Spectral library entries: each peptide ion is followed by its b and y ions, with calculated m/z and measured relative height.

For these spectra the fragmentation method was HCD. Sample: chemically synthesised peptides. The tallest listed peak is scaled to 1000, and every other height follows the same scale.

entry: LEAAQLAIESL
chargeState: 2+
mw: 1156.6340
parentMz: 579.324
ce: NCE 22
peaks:
132.102: 470 (y1); 219.134: 1000 (y2); 243.134: 440 (b2); 314.171: 210 (b3); 348.177: 460 (y3); 461.261: 230 (y4); 513.267: 120 (b5); 532.298: 250 (y5);
626.351: 370 (b6); 697.388: 610 (b7); 810.472: 520 (b8); 939.515: 520 (b9); 1026.547: 140 (b10)
END

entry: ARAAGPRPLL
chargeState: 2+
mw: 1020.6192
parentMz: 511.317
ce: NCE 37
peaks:
132.102: 95 (y1); 228.146: 238 (b2); 245.186: 48 (y2); 299.183: 48 (b3); 340.701: 619 (b7^2+); 342.239: 190 (y3); 370.220: 143 (b4); 389.228: 48 (b8^2+);
427.241: 381 (b5); 445.770: 143 (b9^2+); 475.798: 95 (y9^2+); 595.393: 143 (y5); 652.414: 381 (y6); 723.451: 476 (y7); 794.488: 1000 (y8)
END

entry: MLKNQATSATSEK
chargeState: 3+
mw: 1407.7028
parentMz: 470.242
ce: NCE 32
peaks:
147.113: 160 (y1); 245.132: 160 (b2); 268.140: 10 (y5^2+); 276.155: 130 (y2); 308.168: 90 (b5^2+); 343.686: 50 (b6^2+); 362.180: 30 (y7^2+); 363.187: 340 (y3);
394.210: 20 (b7^2+); 464.235: 530 (y4); 487.270: 70 (b4); 535.272: 390 (y5); 582.796: 410 (y11^2+); 615.328: 150 (b5); 622.304: 1000 (y6); 639.338: 250 (y12^2+);
686.365: 110 (b6); 723.352: 910 (y7); 794.389: 200 (y8); 922.448: 80 (y9); 1036.491: 240 (y10)
END

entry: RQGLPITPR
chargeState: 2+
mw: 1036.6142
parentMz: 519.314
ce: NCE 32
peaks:
175.119: 357 (y1); 272.172: 310 (y2); 276.666: 167 (b5^2+); 285.167: 48 (b2); 333.208: 48 (b6^2+); 342.188: 48 (b3); 373.219: 95 (y3); 383.732: 95 (b7^2+);
432.259: 71 (b8^2+); 455.272: 333 (b4); 583.356: 452 (y5); 665.409: 548 (b6); 696.440: 71 (y6); 753.462: 310 (y7); 766.457: 952 (b7); 863.510: 143 (b8);
881.520: 1000 (y8)
END

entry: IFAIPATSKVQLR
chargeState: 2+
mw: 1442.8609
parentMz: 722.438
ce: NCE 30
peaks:
175.119: 10 (y1); 261.160: 260 (b2); 332.197: 670 (b3); 416.262: 20 (y3); 445.281: 30 (b4); 451.775: 10 (y8^2+); 500.301: 360 (y9^2+); 515.330: 10 (y4);
556.843: 70 (y10^2+); 592.362: 30 (y11^2+); 665.896: 30 (y12^2+); 730.457: 20 (y6); 831.505: 30 (y7); 902.542: 30 (y8); 999.595: 1000 (y9); 1028.614: 10 (b10);
1112.679: 20 (y10); 1183.716: 60 (y11)
END

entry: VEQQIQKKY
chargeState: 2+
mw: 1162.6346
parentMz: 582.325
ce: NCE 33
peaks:
182.081: 192 (y1); 229.118: 1000 (b2); 310.176: 778 (y2); 340.211: 30 (y5^2+); 357.177: 495 (b3); 404.240: 30 (y6^2+); 438.271: 616 (y3); 468.269: 424 (y7^2+);
485.235: 444 (b4); 491.788: 141 (b8^2+); 532.790: 707 (y8^2+); 566.330: 475 (y4); 598.320: 263 (b5); 679.414: 535 (y5); 726.378: 81 (b6); 807.472: 455 (y6);
854.473: 51 (b7); 935.531: 626 (y7); 982.568: 51 (b8); 1064.573: 232 (y8)
END

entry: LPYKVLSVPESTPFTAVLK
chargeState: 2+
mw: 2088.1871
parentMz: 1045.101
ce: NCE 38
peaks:
147.113: 210 (y1); 211.144: 630 (b2); 260.197: 320 (y2); 359.265: 190 (y3); 374.207: 350 (b3); 430.302: 210 (y4); 502.302: 590 (b4); 531.350: 290 (y5);
601.371: 850 (b5); 678.419: 30 (y6); 714.455: 300 (b6); 775.471: 960 (y7); 801.487: 280 (b7); 876.519: 100 (y8); 900.555: 410 (b8); 963.551: 150 (y9);
1092.594: 30 (y10); 1189.646: 1000 (y11); 1213.683: 30 (b11); 1288.715: 100 (y12); 1314.730: 70 (b12); 1375.747: 180 (y13); 1488.831: 120 (y14); 1587.899: 30 (y15)
END

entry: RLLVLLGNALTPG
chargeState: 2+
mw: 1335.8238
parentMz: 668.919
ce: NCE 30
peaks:
173.092: 1000 (y2); 274.140: 170 (y3); 354.760: 30 (b6^2+); 383.277: 30 (b3); 440.292: 60 (b8^2+); 475.811: 270 (b9^2+); 482.345: 40 (b4); 582.877: 180 (b11^2+);
595.429: 60 (b5); 708.513: 80 (b6); 765.535: 30 (b7); 879.577: 70 (b8); 950.615: 180 (b9); 1063.699: 130 (b10); 1164.746: 400 (b11)
END

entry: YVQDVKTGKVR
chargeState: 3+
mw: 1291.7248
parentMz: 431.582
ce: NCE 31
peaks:
175.119: 164 (y1); 263.139: 213 (b2); 274.187: 49 (y2); 280.679: 66 (y5^2+); 344.727: 180 (y6^2+); 391.198: 16 (b3); 394.261: 410 (y7^2+); 402.282: 33 (y3);
451.775: 328 (y8^2+); 459.304: 279 (y4); 506.225: 49 (b4); 515.804: 1000 (y9^2+); 560.352: 623 (y5); 565.338: 738 (y10^2+); 688.446: 262 (y6); 787.515: 131 (y7);
902.542: 98 (y8)
END

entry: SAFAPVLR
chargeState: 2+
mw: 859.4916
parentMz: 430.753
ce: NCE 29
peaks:
159.076: 220 (b2); 175.119: 90 (y1); 242.666: 430 (y4^2+); 278.184: 20 (y5^2+); 288.203: 30 (y2); 306.145: 230 (b3); 377.182: 20 (b4); 387.271: 40 (y3);
484.324: 1000 (y4); 555.361: 480 (y5); 702.430: 620 (y6); 773.467: 10 (y7)
END

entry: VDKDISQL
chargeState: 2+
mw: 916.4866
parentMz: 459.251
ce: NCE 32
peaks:
132.102: 1000 (y1); 215.103: 240 (b2); 260.160: 110 (y2); 329.674: 50 (b6^2+); 343.198: 90 (b3); 458.225: 630 (b4); 571.309: 430 (b5); 658.341: 230 (b6);
703.398: 240 (y6); 786.399: 170 (b7); 818.425: 340 (y7)
END

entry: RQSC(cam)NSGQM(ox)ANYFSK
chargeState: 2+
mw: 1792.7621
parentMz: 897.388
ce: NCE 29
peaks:
147.113: 290 (y1); 234.145: 910 (y2); 381.213: 1000 (y3); 459.696: 200 (b8^2+); 533.214: 310 (b9^2+); 544.277: 490 (y4); 625.754: 340 (b11^2+); 646.273: 320 (b5);
658.320: 210 (y5); 707.285: 890 (b12^2+); 729.357: 260 (y6); 733.305: 290 (b6); 790.326: 360 (b7); 918.385: 720 (b8); 1065.420: 360 (b9); 1136.457: 220 (b10);
1250.500: 440 (b11); 1413.563: 400 (b12); 1560.632: 360 (b13)
END

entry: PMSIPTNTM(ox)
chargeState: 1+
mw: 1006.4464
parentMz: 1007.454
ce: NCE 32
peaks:
166.053: 70 (y1); 229.101: 110 (b2); 267.101: 120 (y2); 316.133: 290 (b3); 381.144: 120 (y3); 429.217: 70 (b4); 482.192: 60 (y4); 526.269: 20 (b5);
579.244: 1000 (y5); 627.317: 20 (b6); 692.328: 40 (y6); 842.408: 20 (b8)
END

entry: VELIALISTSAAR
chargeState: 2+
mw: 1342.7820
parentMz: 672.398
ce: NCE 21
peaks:
175.119: 30 (y1); 229.118: 330 (b2); 246.156: 60 (y2); 317.193: 110 (y3); 342.202: 500 (b3); 404.225: 190 (y4); 455.286: 300 (b4); 501.801: 30 (y10^2+);
505.273: 310 (y5); 526.324: 450 (b5); 558.343: 150 (y11^2+); 592.305: 920 (y6); 622.864: 20 (y12^2+); 639.408: 600 (b6); 705.389: 830 (y7); 752.492: 370 (b7);
818.473: 640 (y8); 839.524: 120 (b8); 889.510: 1000 (y9); 940.571: 20 (b9); 1002.594: 300 (y10); 1027.603: 20 (b10); 1115.678: 190 (y11)
END